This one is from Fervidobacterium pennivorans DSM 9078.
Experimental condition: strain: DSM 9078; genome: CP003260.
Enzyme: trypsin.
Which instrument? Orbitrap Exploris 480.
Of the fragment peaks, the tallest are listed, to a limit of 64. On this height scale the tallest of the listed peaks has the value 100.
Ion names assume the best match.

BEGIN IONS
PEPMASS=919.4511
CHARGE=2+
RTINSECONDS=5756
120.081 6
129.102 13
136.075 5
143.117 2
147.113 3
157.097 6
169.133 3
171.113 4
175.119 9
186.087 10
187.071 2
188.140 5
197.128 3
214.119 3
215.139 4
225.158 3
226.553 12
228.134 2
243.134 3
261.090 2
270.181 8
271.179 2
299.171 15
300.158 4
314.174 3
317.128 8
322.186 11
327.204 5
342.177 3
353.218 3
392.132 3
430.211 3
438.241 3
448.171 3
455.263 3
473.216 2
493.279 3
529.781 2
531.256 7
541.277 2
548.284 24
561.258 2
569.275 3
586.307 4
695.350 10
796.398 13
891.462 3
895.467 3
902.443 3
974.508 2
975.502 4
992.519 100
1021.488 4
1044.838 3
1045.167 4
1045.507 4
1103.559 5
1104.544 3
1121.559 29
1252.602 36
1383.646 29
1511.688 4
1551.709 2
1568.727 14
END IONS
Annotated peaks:
| m/z | ion |
|---|---|
| 175.119 | y1 |
| 322.186 | y2 |
| 548.284 | y4 |
| 695.350 | y5 |
| 796.398 | y6 |
| 895.467 | y7 |
| 992.519 | y8 |
| 1121.559 | y9 |
| 1252.602 | y10 |
| 1383.646 | y11 |
| 1511.688 | y12 |
| 1568.727 | y13 |
| 157.097 | b2 |
| 270.181 | b3 |
| 327.204 | b4 |
| 455.263 | b5 |
| 586.307 | b6 |
| 531.256 | y4-NH3 |
| 974.508 | y8-H2O |
| 975.502 | y8-NH3 |
| 1103.559 | y9-H2O |
| 1104.544 | y9-NH3 |
| 1551.709 | y13-NH3 |
| 569.275 | b6-NH3 |
| 129.102 | a2 |
| 143.117 | internal-IG-CO |
| 169.133 | internal-PV-CO |
| 171.113 | internal-IG |
| 186.087 | internal-GQ |
| 197.128 | internal-PV |
| 261.090 | internal-ME |
| 299.171 | internal-IGQ |
| 317.128 | internal-GQM |
| 392.132 | internal-MME |
| 430.211 | internal-IGQM |
| 448.171 | internal-GQMM |
| 120.081 | imm(F) |
Peptide candidates: {"GVIGQMMEPVTFPEFR": "99%"}
Calculated monoisotopic mass: 1836.8903 Da
Precursor mass error: -1.4 ppm
Explained intensity: 82%
Backbone bonds with an ion: 13 of 15
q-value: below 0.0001
Source protein: 2-oxoacid:ferredoxin oxidoreductase, alpha subunit (Ferpe_0349, H9UAE7)
Species: Fervidobacterium pennivorans
Neutral mass: 1836.888 Da
Residues the ladder does not order: G1-V2, P13-E14